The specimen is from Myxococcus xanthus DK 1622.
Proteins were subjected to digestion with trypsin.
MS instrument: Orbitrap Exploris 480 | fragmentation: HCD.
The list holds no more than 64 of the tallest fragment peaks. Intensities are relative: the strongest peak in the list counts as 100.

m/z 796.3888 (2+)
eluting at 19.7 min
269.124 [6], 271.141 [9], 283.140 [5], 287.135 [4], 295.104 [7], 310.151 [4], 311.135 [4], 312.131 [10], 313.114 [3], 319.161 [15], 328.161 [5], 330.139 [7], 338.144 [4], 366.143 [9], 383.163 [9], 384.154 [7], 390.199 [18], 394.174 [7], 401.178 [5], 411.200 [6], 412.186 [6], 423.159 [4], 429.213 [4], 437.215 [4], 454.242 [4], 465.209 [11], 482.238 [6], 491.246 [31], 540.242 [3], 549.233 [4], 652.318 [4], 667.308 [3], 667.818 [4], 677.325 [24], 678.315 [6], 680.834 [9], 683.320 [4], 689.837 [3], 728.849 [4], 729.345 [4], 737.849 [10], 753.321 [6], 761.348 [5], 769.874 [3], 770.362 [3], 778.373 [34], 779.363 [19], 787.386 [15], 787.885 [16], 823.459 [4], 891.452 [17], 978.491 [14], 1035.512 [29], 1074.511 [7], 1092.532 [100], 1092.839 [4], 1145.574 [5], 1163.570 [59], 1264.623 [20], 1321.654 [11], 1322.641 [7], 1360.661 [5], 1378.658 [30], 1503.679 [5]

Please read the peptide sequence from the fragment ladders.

The precursor's neutral mass is 1590.763 Da, given m/z 796.3888 and charge 2+.

y series, read from the C-terminus, starting from water plus a proton (19.018):
y? 319.161: +300.143 = a gap (residues unknown)
y? 390.199: +71.038 = A
y? 491.246: +101.047 = T
y? 677.325: +186.079 = W
y? 778.373: +101.048 = T
y? 891.452: +113.079 = L/I
y? 978.491: +87.039 = S
y? 1035.512: +57.021 = G
y? 1092.532: +57.020 = G
y? 1163.570: +71.038 = A
y? 1264.623: +101.053 = T
y? 1378.658: +114.035 = a mass that would fit N, or G + G
Spacing between the final y ion and MH+: 213.11 = a gap, perhaps G + R, or N + V

For the b series, read from the N-terminus and start from a proton (1.007):
b? 271.141: +270.134 = a gap, perhaps N + R
b? 328.161: +57.020 = G
b? 429.213: +101.052 = T

Between the cleavages of b 271.141 and y 1378.658, by the precursor mass: 57.02 = G

From these steps alone: <gap 213.11>GGTAGGSLTWTA<gap 300.143>. L stands for leucine or isoleucine, which have the same mass.

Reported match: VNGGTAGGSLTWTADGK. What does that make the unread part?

- VN: calculated 213.111, observed 213.11
- DGK: calculated 300.143, observed 300.143
Total: 1590.764 Da calculated, 1590.763 Da from the precursor.

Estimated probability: 98%
Assigned peaks: y3 319.161, y4 390.199, y5 491.246, y6 677.325, y7 778.373, y8 891.452, y9 978.491, y10 1035.512, y11 1092.532, y12 1163.570, y13 1264.623, y15 1378.658, y15++ 689.837, b3 271.141, b4 328.161, b5 429.213, y7-NH3 761.348, y14-H2O++ 652.318, y15-H2O 1360.661, y15-H2O++ 680.834, y16-H2O++ 737.849, b4-H2O 310.151, b4-NH3 311.135, b5-H2O 411.200, b5-NH3 412.186, b6-H2O 482.238, b7-NH3 540.242, precursor-H2O++ 787.386, internal-GGTA 287.135, internal-NGGT 330.139, precursor-H2O++ M+1 787.885